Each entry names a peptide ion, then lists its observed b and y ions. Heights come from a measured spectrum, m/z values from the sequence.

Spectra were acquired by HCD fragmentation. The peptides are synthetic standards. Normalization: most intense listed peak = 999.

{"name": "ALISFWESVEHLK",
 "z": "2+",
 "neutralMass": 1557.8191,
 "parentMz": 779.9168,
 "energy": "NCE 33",
 "msms": [[147.113, 130, "y1"], [185.128, 999, "b2"], [260.197, 120, "y2"], [298.213, 280, "b3"], [385.245, 190, "b4"], [397.256, 390, "y3"], [514.264, 100, "y8(2+)"], [526.298, 280, "y4"], [532.313, 30, "b5"], [587.798, 120, "y9(2+)"], [625.367, 120, "y5"], [631.314, 200, "y10(2+)"], [687.856, 150, "y11(2+)"], [712.399, 500, "y6"], [744.398, 20, "y12(2+)"], [841.441, 579, "y7"], [847.435, 20, "b7"], [1027.521, 849, "y8"], [1033.535, 10, "b9"], [1174.589, 380, "y9"], [1261.621, 819, "y10"], [1299.637, 10, "b11"], [1374.705, 150, "y11"], [1412.721, 10, "b12"]]}

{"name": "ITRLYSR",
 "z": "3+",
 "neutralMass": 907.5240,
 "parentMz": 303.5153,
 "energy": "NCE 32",
 "msms": [[175.119, 899, "y1"], [262.151, 130, "y2"], [347.703, 110, "y5(2+)"], [367.713, 30, "b6(2+)"], [371.240, 70, "b3"], [398.227, 999, "y6(2+)"], [425.214, 270, "y3"], [538.298, 509, "y4"]]}

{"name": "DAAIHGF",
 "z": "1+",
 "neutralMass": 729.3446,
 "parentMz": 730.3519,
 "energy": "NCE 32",
 "msms": [[187.071, 110, "b2"], [223.108, 20, "y2"], [258.108, 390, "b3"], [360.167, 999, "y3"], [371.193, 80, "b4"], [473.251, 110, "y4"], [508.251, 270, "b5"], [544.288, 40, "y5"], [565.273, 140, "b6"], [615.325, 40, "y6"]]}

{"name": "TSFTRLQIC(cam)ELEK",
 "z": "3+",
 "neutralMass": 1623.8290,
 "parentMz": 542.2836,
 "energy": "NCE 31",
 "msms": [[147.113, 100, "y1"], [189.087, 190, "b2"], [276.155, 50, "y2"], [297.156, 30, "b5(2+)"], [389.239, 50, "y3"], [516.773, 250, "y8(2+)"], [518.282, 50, "y4"], [594.824, 40, "y9(2+)"], [645.348, 310, "y10(2+)"], [675.348, 20, "b11(2+)"], [678.313, 80, "y5"], [706.388, 20, "b6"], [718.882, 999, "y11(2+)"], [762.398, 450, "y12(2+)"], [791.397, 50, "y6"], [834.447, 20, "b7"], [919.455, 20, "y7"], [1032.539, 80, "y8"]]}

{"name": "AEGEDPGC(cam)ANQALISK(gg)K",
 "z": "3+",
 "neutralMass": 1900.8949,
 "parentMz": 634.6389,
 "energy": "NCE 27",
 "msms": [[147.113, 170, "y1"], [201.087, 659, "b2"], [351.729, 110, "y5(2+)"], [387.151, 160, "b4"], [389.251, 200, "y2"], [476.283, 889, "y3"], [502.178, 440, "b5"], [589.367, 969, "y4"], [700.869, 999, "y12(2+)"], [702.451, 779, "y5"], [758.383, 280, "y13(2+)"], [773.488, 450, "y6"], [816.283, 220, "b8"], [851.415, 509, "y15(2+)"], [887.320, 180, "b9"], [1001.363, 210, "b10"], [1200.459, 330, "b12"]]}

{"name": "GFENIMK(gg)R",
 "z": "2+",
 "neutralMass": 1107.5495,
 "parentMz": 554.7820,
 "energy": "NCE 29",
 "msms": [[175.119, 200, "y1"], [205.097, 440, "b2"], [331.194, 20, "y4(2+)"], [334.140, 100, "b3"], [388.216, 10, "y5(2+)"], [417.257, 220, "y2"], [448.183, 100, "b4"], [452.737, 50, "y6(2+)"], [526.271, 50, "y7(2+)"], [548.297, 999, "y3"], [561.267, 80, "b5"], [661.381, 380, "y4"], [775.424, 789, "y5"], [904.467, 519, "y6"], [934.445, 20, "b7"]]}

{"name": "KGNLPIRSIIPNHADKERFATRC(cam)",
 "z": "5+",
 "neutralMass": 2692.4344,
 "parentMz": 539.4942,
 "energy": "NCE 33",
 "msms": [[179.048, 471, "y1"], [186.124, 29, "b2"], [390.248, 14, "b7(2+)"], [405.706, 100, "y6(2+)"], [413.251, 43, "b4"], [418.540, 29, "y10(3+)"], [433.764, 43, "b8(2+)"], [436.197, 14, "y3"], [464.226, 471, "y11(3+)"], [470.227, 29, "y7(2+)"], [480.953, 57, "b13(3+)"], [490.306, 228, "b9(2+)"], [502.241, 43, "y12(3+)"], [507.234, 43, "y4"], [534.274, 571, "y8(2+)"], [534.592, 385, "y13(3+)"], [542.974, 29, "b15(3+)"], [546.848, 342, "b10(2+)"], [572.286, 29, "y14(3+)"], [591.788, 657, "y9(2+)"], [627.306, 999, "y10(2+)"], [652.396, 228, "b12(2+)"], [654.303, 43, "y5"], [695.836, 342, "y11(2+)"], [752.857, 143, "y12(2+)"], [761.071, 285, "y19(3+)"], [798.766, 14, "y20(3+)"], [801.384, 428, "y13(2+)"], [857.926, 14, "y14(2+)"], [1092.689, 29, "b10"]]}

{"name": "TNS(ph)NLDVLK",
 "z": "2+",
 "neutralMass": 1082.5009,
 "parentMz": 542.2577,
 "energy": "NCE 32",
 "msms": [[147.113, 999, "y1"], [216.098, 579, "b2"], [260.197, 779, "y2"], [359.265, 480, "y3"], [383.096, 40, "b3"], [474.292, 709, "y4"], [491.734, 60, "y8(2+)"], [497.139, 30, "b4"], [587.376, 440, "y5"], [701.419, 390, "y6"], [725.250, 120, "b6"], [824.319, 20, "b7"], [868.418, 460, "y7"], [982.461, 80, "y8"]]}